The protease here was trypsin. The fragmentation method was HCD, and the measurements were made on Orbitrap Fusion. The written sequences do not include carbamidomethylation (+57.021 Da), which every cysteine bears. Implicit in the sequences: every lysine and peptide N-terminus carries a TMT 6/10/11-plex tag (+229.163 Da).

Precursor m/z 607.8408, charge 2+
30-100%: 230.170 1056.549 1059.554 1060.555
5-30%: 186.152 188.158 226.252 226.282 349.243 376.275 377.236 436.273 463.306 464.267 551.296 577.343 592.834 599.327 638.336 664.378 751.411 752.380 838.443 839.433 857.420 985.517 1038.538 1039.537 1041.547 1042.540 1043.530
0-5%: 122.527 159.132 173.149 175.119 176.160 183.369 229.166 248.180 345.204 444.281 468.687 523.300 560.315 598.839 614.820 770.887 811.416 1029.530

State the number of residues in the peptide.
Residue count: 7.

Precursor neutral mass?
Taking the proton mass 1.00728 off the m/z and then multiplying by 2 gives 1213.667 Da.

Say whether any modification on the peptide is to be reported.
None.

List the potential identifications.
FSSSNSK - 0.99

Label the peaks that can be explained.
whole tag 230.17, a1 349.24, y1 376.28, b1 377.24, a2 436.27, y2 463.31, b2 464.27, a3 523.30, b3 551.30, y3-NH3 560.32, y3 577.34, parent-H2O^2+ 598.84, parent-NH3^2+ 599.33, b4 638.34, y4 664.38, y5 751.41, b5 752.38, y6 838.44

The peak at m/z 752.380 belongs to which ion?
m/z 752.380 is b5: the first 5 residues (FSSSN), charge 1+.

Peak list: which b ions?
b1, b2, b3, b4 and b5.

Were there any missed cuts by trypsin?
There are none.

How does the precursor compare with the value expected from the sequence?
Computed m/z 607.8427, giving -3.1 ppm error.